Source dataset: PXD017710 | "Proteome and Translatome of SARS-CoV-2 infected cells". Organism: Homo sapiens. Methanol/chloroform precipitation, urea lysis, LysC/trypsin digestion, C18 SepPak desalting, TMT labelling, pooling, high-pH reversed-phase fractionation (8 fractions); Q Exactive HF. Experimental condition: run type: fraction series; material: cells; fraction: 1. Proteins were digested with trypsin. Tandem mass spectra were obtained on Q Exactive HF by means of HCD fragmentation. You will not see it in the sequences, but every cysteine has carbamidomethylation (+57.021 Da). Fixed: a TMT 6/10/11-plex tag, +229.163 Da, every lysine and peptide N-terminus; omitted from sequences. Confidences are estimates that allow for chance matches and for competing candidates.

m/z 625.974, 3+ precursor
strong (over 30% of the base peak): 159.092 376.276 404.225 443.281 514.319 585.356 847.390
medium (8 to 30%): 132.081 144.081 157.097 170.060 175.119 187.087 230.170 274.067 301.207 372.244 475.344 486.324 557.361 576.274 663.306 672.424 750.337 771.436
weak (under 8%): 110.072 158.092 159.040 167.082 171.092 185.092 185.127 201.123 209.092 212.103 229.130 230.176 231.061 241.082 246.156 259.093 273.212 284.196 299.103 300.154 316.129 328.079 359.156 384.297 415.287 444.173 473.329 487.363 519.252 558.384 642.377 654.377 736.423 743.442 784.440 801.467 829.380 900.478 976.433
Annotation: 157.097: internal-PS-CO, 158.092: y1-NH3, 159.092: immonium W, 167.082: internal-PS-H2O, 175.119: y1, 185.092: internal-PS, 229.130: y2-NH3, 230.170: intact tag, 241.082: internal-EE-H2O, 246.156: y2, 259.093: internal-EE, 273.212: a1, 301.207: b1, 316.129: internal-WE, 372.244: b2, 404.225: y4, 415.287: a3, 443.281: b3, 444.173: internal-PSSGN[+0.9840], 486.324: a4, 514.319: b4, 519.252: y5, 557.361: a5, 576.274: y6, 585.356: b5, 663.306: y7, 743.442: a6, 750.337: y8, 771.436: b6, 829.380: y9-H2O, 847.390: y9, 900.478: b7, 976.433: y10
Likeliest peptide: AAAAAWEEPSSGN[+0.9840]GTAR
Confidence in the match: very high
Formula: C76[13C]4H123N22[15N]O29 | Explained intensity: 74% | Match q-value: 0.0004 | Order taken from the database: G14-T15